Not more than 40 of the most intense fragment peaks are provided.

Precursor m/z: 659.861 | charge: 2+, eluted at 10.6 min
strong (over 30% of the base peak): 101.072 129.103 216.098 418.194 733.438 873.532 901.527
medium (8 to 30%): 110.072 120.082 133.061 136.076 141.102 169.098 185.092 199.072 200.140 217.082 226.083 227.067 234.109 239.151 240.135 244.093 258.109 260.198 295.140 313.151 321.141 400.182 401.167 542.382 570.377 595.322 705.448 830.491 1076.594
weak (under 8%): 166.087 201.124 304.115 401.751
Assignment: RKVSVYPAPSQS
Probability correct: 0.99
Not ruled out: n/a
Theoretical neutral mass: 1317.7041 Da; Backbone bonds with an ion: 6 of 11; Peptide ends: one end was not made by the enzyme; Stretches of unproven order: R1-V5, Q11-S12
Annotated peaks:
ion	m/z
immonium Q	101.072
immonium Y	136.076
y2-H2O	216.098
y2-NH3	217.082
y2	234.109
PSQ-H2O internal	295.140
y3-NH3	304.115
PSQ internal	313.151
y3	321.141
y4-H2O	400.182
y4-NH3	401.167
y4	418.194
a5	542.382
b5	570.377
b6	733.438
b7	830.491
a8	873.532
b8	901.527

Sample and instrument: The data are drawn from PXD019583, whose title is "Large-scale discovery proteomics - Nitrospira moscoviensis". Sample source (organism): Nitrospira moscoviensis. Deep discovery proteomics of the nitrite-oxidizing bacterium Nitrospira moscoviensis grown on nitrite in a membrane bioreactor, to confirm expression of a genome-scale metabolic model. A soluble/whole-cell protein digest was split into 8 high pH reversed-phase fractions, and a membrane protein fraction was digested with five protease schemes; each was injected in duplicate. Proteins were cut into peptides with chymotrypsin. The mass spectrometer used for acquisition was Q Exactive.